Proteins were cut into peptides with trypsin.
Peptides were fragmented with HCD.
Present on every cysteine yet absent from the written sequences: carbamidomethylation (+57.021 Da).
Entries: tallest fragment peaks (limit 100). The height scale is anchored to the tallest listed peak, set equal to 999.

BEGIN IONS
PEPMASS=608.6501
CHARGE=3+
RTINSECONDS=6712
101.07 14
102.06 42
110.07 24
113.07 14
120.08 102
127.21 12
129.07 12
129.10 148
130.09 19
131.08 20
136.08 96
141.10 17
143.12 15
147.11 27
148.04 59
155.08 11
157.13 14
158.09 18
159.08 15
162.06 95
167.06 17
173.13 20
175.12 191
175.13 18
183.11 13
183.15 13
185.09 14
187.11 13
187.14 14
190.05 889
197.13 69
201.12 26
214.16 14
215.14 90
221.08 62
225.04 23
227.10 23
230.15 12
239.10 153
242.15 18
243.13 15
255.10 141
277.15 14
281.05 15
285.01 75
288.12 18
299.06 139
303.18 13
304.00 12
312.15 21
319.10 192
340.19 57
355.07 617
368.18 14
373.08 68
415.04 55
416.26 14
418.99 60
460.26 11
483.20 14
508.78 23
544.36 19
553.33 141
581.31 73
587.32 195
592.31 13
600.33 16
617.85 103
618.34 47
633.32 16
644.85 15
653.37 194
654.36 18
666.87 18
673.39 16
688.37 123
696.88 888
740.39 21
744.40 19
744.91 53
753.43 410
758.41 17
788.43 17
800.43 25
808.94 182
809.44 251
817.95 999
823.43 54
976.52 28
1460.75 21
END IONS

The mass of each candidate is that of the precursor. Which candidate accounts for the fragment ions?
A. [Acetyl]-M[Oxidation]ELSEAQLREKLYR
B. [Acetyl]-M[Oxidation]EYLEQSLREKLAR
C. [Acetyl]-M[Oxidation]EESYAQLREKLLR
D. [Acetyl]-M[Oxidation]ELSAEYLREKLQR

Option: D; peptide: [Acetyl]-M[Oxidation]ELSAEYLREKLQR. Matched fragment ions of the b and y series: 8 for A, 5 for B, 5 for C and 12 for D.

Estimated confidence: confident
Marked peaks:
immonium Q	101.07
immonium E	102.06
int SA-CO	131.08
immonium Y	136.08
y1-NH3	158.09
int SA	159.08
a1	162.06
int LS-CO	173.13
y1	175.12
int LS-H2O	183.11
b1	190.05
int LS	201.12
int LQ-CO	214.16
int EL-CO	215.14
int LQ	242.15
int EL	243.13
b2-CH4SO	255.10
int YL	277.15
int SAE	288.12
y2	303.18
b2	319.10
b3-CH4SO	368.18
y3	416.26
y4	544.36
y8²⁺	553.33
parent-CH4SO³⁺	587.32
y9²⁺	617.85
y10²⁺	653.37
y11-NH3²⁺	688.37
y11²⁺	696.88
y12-NH3²⁺	744.91
y12²⁺	753.43
y13-H2O²⁺	808.94
y13-NH3²⁺	809.44
y13²⁺	817.95